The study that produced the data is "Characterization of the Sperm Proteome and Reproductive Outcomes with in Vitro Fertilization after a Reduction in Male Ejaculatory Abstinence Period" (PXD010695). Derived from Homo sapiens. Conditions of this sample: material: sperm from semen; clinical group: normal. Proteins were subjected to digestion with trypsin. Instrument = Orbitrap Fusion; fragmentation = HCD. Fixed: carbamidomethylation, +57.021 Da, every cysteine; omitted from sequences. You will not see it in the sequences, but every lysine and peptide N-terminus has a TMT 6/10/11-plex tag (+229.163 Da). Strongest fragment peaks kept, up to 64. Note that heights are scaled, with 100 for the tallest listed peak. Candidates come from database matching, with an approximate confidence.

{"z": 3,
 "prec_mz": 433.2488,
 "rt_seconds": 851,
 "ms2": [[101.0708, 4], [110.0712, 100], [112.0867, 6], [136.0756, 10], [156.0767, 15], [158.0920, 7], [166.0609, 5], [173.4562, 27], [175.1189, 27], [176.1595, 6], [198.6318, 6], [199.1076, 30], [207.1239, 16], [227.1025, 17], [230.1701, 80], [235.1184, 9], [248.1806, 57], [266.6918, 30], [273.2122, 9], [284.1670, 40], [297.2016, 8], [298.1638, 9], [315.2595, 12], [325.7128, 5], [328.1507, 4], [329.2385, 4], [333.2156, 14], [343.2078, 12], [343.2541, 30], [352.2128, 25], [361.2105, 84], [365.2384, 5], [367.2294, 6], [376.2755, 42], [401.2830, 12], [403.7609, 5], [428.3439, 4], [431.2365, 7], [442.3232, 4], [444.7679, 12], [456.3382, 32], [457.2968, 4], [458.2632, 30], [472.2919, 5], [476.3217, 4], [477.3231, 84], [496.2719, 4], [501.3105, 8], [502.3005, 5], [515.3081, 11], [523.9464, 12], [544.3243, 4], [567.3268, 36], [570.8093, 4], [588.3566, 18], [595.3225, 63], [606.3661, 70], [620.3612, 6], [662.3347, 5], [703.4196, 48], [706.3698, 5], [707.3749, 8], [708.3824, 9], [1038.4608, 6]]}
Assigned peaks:
376.28,y1 +K
477.32,y2 +T
606.37,y3 +E
703.42,y4 +P
352.21,y4++
361.21,b1 +M
458.26,b2 +P
595.32,b3 +H
298.16,b3++
588.36,y3-H2O
343.21,y4-H2O++
333.22,a1
567.33,a3
199.11,internal PE-CO
207.12,internal PH-CO
227.10,internal PE
235.12,internal PH
328.15,internal PET
110.07,imm H
230.17,intact tag
Potential peptides:
1) MPHPETK 0.99
Modifications: only the fixed ones; Matched intensity: 62%; Stretches of unproven order: none